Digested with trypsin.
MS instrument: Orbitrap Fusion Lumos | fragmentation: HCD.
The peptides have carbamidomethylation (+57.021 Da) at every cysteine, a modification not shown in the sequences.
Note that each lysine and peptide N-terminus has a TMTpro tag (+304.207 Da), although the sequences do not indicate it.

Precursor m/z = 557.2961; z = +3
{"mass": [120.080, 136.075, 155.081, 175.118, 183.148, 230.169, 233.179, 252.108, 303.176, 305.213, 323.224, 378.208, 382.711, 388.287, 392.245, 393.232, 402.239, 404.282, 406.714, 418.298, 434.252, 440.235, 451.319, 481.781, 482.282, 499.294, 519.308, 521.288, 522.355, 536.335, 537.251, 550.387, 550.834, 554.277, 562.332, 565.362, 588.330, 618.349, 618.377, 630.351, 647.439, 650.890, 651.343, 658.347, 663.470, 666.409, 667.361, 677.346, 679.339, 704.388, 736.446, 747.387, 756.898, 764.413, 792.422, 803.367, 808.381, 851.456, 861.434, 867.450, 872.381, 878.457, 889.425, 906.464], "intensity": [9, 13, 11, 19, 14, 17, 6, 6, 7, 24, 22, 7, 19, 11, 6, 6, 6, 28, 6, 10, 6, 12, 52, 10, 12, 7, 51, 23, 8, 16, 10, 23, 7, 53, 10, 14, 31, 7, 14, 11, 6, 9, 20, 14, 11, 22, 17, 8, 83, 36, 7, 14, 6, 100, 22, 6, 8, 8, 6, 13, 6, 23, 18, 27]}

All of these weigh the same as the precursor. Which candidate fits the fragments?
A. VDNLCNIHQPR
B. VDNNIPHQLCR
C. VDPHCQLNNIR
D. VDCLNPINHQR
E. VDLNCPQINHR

Answer D: VDCLNPINHQR.

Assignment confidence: near certain
Identified fragments:
y1 175.118
internal NH 252.108
y2 303.176
intact tag 305.213
y6^2 382.711
b1 404.282
y3 440.235
b2 519.308
y4-NH3 537.251
y4 554.277
a3 651.343
y5 667.361
b3 679.339
y6-NH3 747.387
y6 764.413
b4 792.422
y7-NH3 861.434
y7 878.457
b5 906.464